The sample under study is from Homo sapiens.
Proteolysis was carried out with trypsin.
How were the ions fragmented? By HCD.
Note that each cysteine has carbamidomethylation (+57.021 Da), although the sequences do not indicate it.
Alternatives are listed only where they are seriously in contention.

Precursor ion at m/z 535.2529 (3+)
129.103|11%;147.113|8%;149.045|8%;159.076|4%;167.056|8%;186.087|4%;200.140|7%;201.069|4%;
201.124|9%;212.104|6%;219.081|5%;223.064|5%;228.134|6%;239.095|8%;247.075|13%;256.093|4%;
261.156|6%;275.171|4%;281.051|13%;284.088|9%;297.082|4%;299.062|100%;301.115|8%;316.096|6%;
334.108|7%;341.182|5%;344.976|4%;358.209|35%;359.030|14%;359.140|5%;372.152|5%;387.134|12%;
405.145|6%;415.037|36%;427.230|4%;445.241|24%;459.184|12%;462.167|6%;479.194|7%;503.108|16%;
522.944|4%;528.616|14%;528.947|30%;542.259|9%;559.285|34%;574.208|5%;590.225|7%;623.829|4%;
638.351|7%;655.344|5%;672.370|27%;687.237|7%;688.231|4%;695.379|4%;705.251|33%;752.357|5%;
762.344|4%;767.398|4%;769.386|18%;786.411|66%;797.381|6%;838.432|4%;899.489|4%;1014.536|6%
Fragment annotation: 129.103 (y1-H2O), 147.113 (y1), 159.076 (int(SA)), 186.087 (int(GQ)), 200.140 (int(IN-CO)), 212.104 (int(PN)), 219.081 (a2), 228.134 (int(IN)), 247.075 (b2), 261.156 (y2), 301.115 (int(GQD)), 316.096 (b3-H2O), 334.108 (b3), 341.182 (y3-NH3), 358.209 (y3), 372.152 (int(AGQD)), 387.134 (b4-H2O), 405.145 (b4), 427.230 (y4-H2O), 445.241 (y4), 462.167 (b5), 542.259 (y5-NH3), 559.285 (y5), 590.225 (b6), 655.344 (y6-NH3), 672.370 (y6), 687.237 (b7-H2O), 688.231 (b7-NH3), 705.251 (b7), 769.386 (y7-NH3), 786.411 (y7), 899.489 (y8)
Plausible peptides:
1. MDSAGQDINLNSPNK: confident, 99%
Monoisotopic mass: 1602.7308 Da | Mass error: +3.8 ppm | Explained intensity: 52% | Source protein: Tumor protein D54 (TPD52L2, O43399)